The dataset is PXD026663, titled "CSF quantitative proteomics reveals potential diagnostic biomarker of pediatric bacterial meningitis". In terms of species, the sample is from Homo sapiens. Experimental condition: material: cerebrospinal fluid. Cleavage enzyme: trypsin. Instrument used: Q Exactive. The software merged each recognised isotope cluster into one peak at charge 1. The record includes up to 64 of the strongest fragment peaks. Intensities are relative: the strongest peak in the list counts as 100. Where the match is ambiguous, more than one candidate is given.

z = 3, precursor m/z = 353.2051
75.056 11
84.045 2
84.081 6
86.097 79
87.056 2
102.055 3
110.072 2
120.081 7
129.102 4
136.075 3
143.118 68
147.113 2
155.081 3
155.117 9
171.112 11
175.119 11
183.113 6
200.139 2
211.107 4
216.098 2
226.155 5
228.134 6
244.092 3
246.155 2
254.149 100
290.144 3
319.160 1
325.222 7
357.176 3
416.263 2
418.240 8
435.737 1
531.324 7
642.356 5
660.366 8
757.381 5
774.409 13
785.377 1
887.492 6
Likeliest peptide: GILNEIKDR
P(correct): 99%
Also possible: none in contention
Modified residues: none; Formula: C45H80N14O15; Calculated monoisotopic mass: 1056.5928 Da; Intensity explained: 60%; Bonds covered: 7 of 8; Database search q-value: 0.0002; Residues whose order the peaks leave open: G1-I2
Fragment annotation: 84.05 -> imm. E-H2O, 84.08 -> imm. K-NH3, 86.10 -> imm. L/I, 87.06 -> imm. N, 102.06 -> imm. E, 143.12 -> a2, 171.11 -> b2, 175.12 -> y1, 200.14 -> int. LN-CO, 216.10 -> int. NE-CO, 228.13 -> int. LN, 244.09 -> int. NE, 290.14 -> y2, 357.18 -> int. LNE, 418.24 -> y3, 435.74 -> y7-NH3(2+), 531.32 -> y4, 642.36 -> y5-H2O, 660.37 -> y5, 757.38 -> y6-NH3, 774.41 -> y6, 887.49 -> y7